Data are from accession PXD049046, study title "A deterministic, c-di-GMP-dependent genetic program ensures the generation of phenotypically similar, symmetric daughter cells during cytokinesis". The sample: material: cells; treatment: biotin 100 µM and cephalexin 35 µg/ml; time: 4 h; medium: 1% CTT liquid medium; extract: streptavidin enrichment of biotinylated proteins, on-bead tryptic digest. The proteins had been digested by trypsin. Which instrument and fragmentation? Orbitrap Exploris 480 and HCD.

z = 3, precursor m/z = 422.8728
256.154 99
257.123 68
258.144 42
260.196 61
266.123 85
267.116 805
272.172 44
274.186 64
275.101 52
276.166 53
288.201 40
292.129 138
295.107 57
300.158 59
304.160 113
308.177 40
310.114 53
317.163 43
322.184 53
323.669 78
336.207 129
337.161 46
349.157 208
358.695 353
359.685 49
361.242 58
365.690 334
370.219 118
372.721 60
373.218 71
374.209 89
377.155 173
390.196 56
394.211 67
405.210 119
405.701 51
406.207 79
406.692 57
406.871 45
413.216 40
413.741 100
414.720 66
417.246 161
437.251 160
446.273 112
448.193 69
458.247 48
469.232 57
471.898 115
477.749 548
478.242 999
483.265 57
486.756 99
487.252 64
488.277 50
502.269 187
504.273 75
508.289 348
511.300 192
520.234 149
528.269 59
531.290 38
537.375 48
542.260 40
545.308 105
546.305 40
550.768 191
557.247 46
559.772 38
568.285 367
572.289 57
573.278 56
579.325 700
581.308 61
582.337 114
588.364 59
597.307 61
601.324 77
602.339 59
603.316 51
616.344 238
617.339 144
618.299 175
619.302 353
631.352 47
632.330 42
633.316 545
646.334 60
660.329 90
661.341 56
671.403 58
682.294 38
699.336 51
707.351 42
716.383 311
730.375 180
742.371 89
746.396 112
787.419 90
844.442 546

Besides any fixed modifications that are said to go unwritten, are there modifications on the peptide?
No.

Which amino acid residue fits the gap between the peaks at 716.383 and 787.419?
It works out to 71.036, which fits alanine (A) (residue mass 71.037).

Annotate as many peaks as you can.
y2 +VR: 274.186
y3 +Y: 437.251
y4 +A: 508.289
y5 +A: 579.325
y6 +H: 716.383
y6++: 358.695
y7 +A: 787.419
y7++: 394.211
y8 +G: 844.442
y9++ +Q: 486.756
y10++ +Y: 568.285
b2 +MY: 295.107
y9-NH3++: 478.242
y10-NH3++: 559.772
a2: 267.116
internal QGA: 257.123
internal GAH: 266.123
internal GAHA: 337.161
internal AAYV: 405.210

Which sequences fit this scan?
1. MYQGAHAAYVR	high, 99%

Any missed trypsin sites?
No, none.

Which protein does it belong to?
Uncharacterized protein (HNV28_32255, A0A7Y4IP96), residues 584 to 594 (shared; other genes: 1).

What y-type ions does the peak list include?
y2, y3, y4, y5, y6, y7, y8, y9 and y10.